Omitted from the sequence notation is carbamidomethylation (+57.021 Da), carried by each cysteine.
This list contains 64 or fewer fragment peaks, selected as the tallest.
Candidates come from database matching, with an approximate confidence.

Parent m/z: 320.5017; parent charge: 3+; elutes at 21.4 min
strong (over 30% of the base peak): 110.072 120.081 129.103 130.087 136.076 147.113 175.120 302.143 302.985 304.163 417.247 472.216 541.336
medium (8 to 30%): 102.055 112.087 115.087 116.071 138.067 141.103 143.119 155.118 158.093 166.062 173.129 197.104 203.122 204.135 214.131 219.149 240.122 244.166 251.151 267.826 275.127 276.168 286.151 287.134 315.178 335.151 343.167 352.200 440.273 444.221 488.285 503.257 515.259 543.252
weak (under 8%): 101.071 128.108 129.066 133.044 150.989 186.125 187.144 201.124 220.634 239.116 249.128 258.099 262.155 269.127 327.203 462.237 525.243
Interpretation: GREEALER, 0.99
Mods: none | Calculated mass: 958.4832 Da | Error: +0.1 ppm | Intensity explained: 30% | Backbone bonds with an ion: 5 of 7 | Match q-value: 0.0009 | Protein match: Phosphatidylinositol-3-phosphatase SAC1 (A0A8R2R6M3) | Species: Bombyx mori | Observed mass: 958.483 Da | Order taken from the database: G1-R2
Peak assignments: 102.055 [Imm-E] | 112.087 [Imm-R-NH3] | 158.093 [y1-NH3] | 175.120 [y1] | 197.104 [b2-NH3] | 214.131 [b2] | 286.151 [y2-H2O] | 287.134 [y2-NH3] | 304.163 [y2] | 315.178 [a3] | 417.247 [y3] | 444.221 [a4] | 472.216 [b4] | 488.285 [y4] | 515.259 [a5] | 525.243 [b5-H2O] | 543.252 [b5]

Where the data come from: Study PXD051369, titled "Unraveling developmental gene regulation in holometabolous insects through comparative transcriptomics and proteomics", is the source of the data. Organism of origin: Bombyx mori. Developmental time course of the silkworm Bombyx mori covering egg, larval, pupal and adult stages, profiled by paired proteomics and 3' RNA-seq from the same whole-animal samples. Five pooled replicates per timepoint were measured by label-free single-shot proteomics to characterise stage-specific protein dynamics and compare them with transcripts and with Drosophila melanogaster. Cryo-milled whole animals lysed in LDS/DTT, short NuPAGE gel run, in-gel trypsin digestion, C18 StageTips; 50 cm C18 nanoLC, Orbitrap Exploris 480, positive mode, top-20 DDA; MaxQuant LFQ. Experimental condition: material: whole animal; time: pupa, day 3 post-pupation; stage: pupa. The digesting enzyme was trypsin. Acquisition details: instrument Orbitrap Exploris 480, fragmentation HCD.